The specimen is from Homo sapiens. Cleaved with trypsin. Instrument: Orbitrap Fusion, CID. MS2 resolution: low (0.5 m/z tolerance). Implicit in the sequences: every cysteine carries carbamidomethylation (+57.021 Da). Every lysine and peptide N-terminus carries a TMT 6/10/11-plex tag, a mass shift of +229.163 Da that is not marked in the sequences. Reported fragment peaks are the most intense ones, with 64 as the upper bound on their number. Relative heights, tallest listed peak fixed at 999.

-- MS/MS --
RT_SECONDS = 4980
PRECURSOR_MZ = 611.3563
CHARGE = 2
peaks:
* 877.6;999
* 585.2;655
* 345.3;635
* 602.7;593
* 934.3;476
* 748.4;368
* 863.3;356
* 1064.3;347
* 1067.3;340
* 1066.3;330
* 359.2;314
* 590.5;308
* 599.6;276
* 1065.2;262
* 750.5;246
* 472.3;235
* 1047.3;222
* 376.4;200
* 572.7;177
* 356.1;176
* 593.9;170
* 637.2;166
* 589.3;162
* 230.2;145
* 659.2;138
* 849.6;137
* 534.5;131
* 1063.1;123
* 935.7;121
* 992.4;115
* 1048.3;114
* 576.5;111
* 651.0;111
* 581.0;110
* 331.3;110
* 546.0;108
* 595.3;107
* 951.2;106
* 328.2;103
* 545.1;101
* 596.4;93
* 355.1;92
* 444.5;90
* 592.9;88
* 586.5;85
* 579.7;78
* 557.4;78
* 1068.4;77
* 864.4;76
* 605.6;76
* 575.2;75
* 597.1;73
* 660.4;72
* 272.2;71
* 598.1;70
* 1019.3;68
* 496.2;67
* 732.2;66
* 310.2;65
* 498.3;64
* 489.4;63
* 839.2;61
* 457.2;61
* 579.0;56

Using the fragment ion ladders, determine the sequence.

The 2+ precursor at m/z 611.3563 corresponds to a neutral mass of 1220.698 Da.

From the C-terminus, the y series, with water plus one proton (19.018) as its origin:
y? 345.3: +326.3 = tentatively Y + Y
y? 637.2: +291.9 = a gap (could be E + Y, in either order)
y? 750.5: +113.3 = L/I
y? 863.3: +112.8 = L/I
Last y -> MH+ (whole peptide): 358.4 = E with the terminal +229.16

From the N-terminus, the b series, with one proton (1.007) as its origin:
b1 359.2: +358.2 = E with the terminal +229.16
b2 472.3: +113.1 = L/I
b3 585.2: +112.9 = L/I
b4 748.4: +163.2 = Y
b5 877.6: +129.2 = E
b6 934.3: +56.7 = G
Final b -> MH+ less water: 269.4 = a gap (could be L/I + R, in either order)

These singly charged ions give only part of the sequence: ELLYEG[269.4]. Read L as L or I.

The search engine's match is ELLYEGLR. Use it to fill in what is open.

269.4: LR, 269.185 by calculation
The whole peptide comes to 1220.697 Da, against 1220.698 measured.

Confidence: very strong
Peaks accounted for:
310.2 → y5-H2O(2+)
328.2 → y3-NH3
331.3 → a1
345.3 → y3
359.2 → b1
457.2 → y4-NH3
472.3 → b2
557.4 → a3
585.2 → b3
602.7 → precursor-H2O(2+)
637.2 → y5
732.2 → y6-H2O
748.4 → b4
750.5 → y6
863.3 → y7
864.4 → y7 13C
877.6 → b5
934.3 → b6